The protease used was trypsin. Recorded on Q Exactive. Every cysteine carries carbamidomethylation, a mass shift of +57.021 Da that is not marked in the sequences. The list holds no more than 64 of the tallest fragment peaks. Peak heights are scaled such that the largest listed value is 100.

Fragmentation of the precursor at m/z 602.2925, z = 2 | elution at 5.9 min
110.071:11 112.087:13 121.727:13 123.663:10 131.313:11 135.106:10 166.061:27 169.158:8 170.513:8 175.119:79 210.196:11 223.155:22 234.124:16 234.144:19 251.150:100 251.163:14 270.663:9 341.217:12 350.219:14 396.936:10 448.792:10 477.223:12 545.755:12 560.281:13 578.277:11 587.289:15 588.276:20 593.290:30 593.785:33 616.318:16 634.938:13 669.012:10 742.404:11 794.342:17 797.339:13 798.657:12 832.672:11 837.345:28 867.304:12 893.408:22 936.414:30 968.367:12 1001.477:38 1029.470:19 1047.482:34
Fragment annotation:
| m/z | ion |
|---|---|
| 251.150 | b2 |
| 175.119 | y1 |
| 1001.477 | a9 |
| 593.785 | prec-17^2 |
| 593.290 | prec-18^2 |
| 936.414 | y8-17 |
| 837.345 | y7-17 |
| 223.155 | a2 |
| 588.276 | b5 |
| 1029.470 | b9 |
| 616.318 | y5 |
| 350.219 | b3 |
| 112.087 | immonium R-17 |
| 560.281 | a5 |
| 477.223 | y8^2 |
| 545.755 | y9^2 |
| 110.071 | immonium H |
Ranking: {"LHVSEQNAQR, carrying a sodium ion in place of a proton (+21.982 Da) at an undetermined site": 0.90}
Observed mass: 1202.570 Da